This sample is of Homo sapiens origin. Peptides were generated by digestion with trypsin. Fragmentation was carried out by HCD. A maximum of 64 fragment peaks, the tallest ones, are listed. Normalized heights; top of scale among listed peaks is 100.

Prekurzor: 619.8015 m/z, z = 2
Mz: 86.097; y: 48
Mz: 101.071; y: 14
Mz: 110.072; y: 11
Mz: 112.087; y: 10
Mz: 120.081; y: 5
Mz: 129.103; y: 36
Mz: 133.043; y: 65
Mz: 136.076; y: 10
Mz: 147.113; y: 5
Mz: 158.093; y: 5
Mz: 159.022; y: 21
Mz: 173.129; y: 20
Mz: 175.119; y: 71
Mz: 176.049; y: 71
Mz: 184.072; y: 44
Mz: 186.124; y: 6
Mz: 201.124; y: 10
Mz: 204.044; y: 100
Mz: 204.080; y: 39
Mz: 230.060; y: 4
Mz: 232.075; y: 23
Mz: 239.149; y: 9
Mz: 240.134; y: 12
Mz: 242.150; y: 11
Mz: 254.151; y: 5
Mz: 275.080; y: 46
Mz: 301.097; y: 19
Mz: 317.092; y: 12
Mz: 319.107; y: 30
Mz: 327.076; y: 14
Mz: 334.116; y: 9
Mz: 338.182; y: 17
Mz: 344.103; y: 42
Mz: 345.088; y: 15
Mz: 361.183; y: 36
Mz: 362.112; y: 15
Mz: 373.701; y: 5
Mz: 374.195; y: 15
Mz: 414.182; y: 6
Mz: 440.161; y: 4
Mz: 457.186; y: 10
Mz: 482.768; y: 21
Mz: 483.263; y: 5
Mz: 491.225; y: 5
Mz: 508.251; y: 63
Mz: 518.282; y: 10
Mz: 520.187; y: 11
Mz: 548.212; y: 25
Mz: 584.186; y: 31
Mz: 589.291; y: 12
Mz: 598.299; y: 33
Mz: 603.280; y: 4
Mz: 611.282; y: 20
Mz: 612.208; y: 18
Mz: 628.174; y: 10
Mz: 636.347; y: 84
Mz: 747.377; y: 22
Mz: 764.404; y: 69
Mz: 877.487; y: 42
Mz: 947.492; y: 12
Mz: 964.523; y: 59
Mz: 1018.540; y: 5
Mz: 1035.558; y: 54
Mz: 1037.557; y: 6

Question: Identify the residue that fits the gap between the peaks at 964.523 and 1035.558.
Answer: Gap of 71.035 observed, consistent with residue mass 71.037 for alanine (A).

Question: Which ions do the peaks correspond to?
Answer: 204.044 b1 | 636.347 y5 | 176.049 a1 | 175.119 y1 | 764.404 y6 | 133.043 imm(C(cam)) | 508.251 y4 | 964.523 y8 | 1035.558 y9 | 86.097 imm(L/I) | 275.080 b2 | 877.487 y7 | 344.103 b3-H2O | 361.183 y3 | 747.377 y6-NH3 | 482.768 y8^2 | 173.129 internal SL-CO | 611.282 p-NH3^2 | 362.112 b3 | 374.195 y6-NH3^2 | 101.071 imm(Q) | 947.492 y8-NH3 | 242.150 internal LQ | 518.282 y9^2 | 201.124 internal SL | 457.186 b4-H2O | 112.087 imm(R-NH3) | 334.116 a3 | 491.225 y4-NH3 | 120.081 imm(F) | 1018.540 y9-NH3 | 158.093 y1-NH3 | 373.701 y6-H2O^2

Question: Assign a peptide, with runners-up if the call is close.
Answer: (carb)-C(cam)ASLQKFGER
ID confidence: secure, 99%

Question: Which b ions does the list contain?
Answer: b1, b2 and b3.

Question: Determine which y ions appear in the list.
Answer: y1, y3, y4, y5, y6, y7, y8 and y9.

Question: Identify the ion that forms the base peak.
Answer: The signal at m/z 204.044 is annotated b1: the first residue (C), charge 1+.

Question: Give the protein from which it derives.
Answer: Albumin (ALB, P02768), residues 224 to 233.